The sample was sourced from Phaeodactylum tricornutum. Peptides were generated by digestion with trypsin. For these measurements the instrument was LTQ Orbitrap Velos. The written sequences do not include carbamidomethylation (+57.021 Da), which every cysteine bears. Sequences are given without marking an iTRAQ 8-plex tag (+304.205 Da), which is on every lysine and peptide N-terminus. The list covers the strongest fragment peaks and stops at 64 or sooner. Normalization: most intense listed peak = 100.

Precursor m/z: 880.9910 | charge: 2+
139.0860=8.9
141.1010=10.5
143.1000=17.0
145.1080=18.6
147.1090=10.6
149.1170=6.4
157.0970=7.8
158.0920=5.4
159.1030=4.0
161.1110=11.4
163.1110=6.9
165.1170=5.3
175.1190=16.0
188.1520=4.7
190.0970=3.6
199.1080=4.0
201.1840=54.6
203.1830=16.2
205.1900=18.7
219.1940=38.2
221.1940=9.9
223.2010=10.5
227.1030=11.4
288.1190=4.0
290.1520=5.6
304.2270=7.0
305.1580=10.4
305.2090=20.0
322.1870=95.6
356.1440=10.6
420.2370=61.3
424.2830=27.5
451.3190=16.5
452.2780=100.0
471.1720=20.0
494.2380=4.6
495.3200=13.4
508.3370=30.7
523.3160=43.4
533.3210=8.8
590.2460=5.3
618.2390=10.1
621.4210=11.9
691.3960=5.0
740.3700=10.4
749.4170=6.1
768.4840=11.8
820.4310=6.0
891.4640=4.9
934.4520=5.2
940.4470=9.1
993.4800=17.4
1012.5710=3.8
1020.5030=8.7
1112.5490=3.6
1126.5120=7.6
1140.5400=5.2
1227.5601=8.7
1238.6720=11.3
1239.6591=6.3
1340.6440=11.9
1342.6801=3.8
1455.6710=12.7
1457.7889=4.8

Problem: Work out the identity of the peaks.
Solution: y1+ +K = 451.3190; y2+ +G = 508.3370; y3+ +L = 621.4210; y4+ +F = 768.4840; y6+ +ED = 1012.5710; y8+ +PE = 1238.6720; b1+ +F = 452.2780; b2+ +A = 523.3160; b4+ +PE = 749.4170; b6+ +ED = 993.4800; b7+ +F = 1140.5400; a1+ = 424.2830; a2+ = 495.3200; a7+ = 1112.5490; internal-PEE = 356.1440; internal-PEED = 471.1720; internal-PEEDF = 618.2390; whole tag = 305.2090

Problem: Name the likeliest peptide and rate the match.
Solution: FAPEEDFLGK (confidence 99%)

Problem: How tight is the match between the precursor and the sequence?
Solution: Calculation gives m/z 880.9876, hence an error of +3.9 ppm.

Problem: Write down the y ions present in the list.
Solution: y1, y2, y3, y4, y6 and y8.

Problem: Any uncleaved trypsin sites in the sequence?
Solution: None present.

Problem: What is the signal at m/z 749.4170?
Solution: Ion b4+ is the peak at m/z 749.4170: the first 4 residues (FAPE), charge 1+.